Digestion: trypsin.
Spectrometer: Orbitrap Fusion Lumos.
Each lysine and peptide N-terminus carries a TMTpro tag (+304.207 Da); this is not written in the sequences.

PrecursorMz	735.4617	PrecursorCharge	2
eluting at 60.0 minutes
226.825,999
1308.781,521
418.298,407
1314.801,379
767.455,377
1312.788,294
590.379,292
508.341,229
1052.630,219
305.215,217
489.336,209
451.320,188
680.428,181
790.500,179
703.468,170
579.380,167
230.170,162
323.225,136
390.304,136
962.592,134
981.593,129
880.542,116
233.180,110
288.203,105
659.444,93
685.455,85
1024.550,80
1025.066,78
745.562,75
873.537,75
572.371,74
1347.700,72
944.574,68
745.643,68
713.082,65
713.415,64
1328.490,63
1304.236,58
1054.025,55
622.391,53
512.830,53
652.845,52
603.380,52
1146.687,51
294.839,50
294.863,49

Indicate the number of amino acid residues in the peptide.
9 residues long.

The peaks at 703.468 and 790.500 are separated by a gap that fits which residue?
Subtraction gives 87.032, which matches the residue mass of serine (S) (87.032).

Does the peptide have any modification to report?
No, there is none to report.

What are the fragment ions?
y1 = 451.32, y2 = 508.34, y3 = 579.38, y4 = 680.43, y5 = 767.46, y6 = 880.54, y7 = 981.59, y8 = 1052.63, b1 = 418.30, b2 = 489.34, b3 = 590.38, b4 = 703.47, b5 = 790.50, b7 = 962.59, b3-18 = 572.37, b4-18 = 685.46, b6-18 = 873.54, b7-18 = 944.57, a1 = 390.30, tag ion = 305.22

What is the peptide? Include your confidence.
LATISTAGK
Conf.: confident

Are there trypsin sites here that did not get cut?
None.

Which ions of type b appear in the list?
b1, b2, b3, b4, b5 and b7.

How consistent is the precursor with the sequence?
Theoretical m/z 735.4628; mass error -1.5 ppm.

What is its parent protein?
Cell wall surface anchor family protein (Bd1334, Q6MNC5), residues 331 to 339.